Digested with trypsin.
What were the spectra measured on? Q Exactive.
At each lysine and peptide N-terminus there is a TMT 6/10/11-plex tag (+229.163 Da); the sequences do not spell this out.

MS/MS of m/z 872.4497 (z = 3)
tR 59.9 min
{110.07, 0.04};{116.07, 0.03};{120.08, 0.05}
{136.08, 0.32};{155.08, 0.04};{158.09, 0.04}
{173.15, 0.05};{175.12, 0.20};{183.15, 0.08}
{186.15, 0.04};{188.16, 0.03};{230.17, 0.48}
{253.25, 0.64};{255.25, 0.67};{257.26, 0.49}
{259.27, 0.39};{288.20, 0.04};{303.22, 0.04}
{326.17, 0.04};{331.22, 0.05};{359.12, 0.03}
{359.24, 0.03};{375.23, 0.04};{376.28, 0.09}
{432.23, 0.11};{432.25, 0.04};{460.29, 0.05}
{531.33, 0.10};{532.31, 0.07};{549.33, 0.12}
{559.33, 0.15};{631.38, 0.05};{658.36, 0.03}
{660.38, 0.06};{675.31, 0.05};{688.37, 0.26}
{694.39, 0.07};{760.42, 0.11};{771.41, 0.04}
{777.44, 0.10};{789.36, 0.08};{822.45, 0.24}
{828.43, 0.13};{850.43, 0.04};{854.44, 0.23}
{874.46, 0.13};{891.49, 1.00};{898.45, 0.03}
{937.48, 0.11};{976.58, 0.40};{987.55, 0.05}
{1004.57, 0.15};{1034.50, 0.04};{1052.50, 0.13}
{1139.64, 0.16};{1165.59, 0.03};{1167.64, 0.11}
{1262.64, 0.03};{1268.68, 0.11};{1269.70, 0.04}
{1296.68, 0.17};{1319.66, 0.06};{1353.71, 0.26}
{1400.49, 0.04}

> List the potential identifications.
YRVENLYEGPLDDQYATAIR, 99%

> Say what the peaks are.
136.08 immonium Y, 155.08 internal-GP, 158.09 y1-NH3, 175.12 y1, 230.17 cleaved tag, 288.20 y2, 326.17 internal-PLD, 359.12 internal-DDQ, 359.24 y3, 460.29 y4, 531.33 y5, 532.31 b2-NH3, 549.33 b2, 631.38 b3-NH3, 694.39 y6, 760.42 b4-NH3, 777.44 b4, 822.45 y7, 874.46 b5-NH3, 891.49 b5, 937.48 y8, 976.58 a6, 987.55 b6-NH3, 1004.57 b6, 1034.50 y9-H2O, 1052.50 y9, 1139.64 a7, 1165.59 y10, 1167.64 b7, 1262.64 y11, 1268.68 a8, 1296.68 b8, 1319.66 y12, 1353.71 b9

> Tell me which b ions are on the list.
b2, b4, b5, b6, b7, b8 and b9.

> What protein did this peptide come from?
Pre-tRNA nuclear export protein (KIW84_010203, A0A9D5BB72, Pisum sativum), residues 408 to 427 (shared; other genes: 1).

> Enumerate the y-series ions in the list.
y1, y2, y3, y4, y5, y6, y7, y8, y9, y10, y11 and y12.

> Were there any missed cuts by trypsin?
1 (after R2).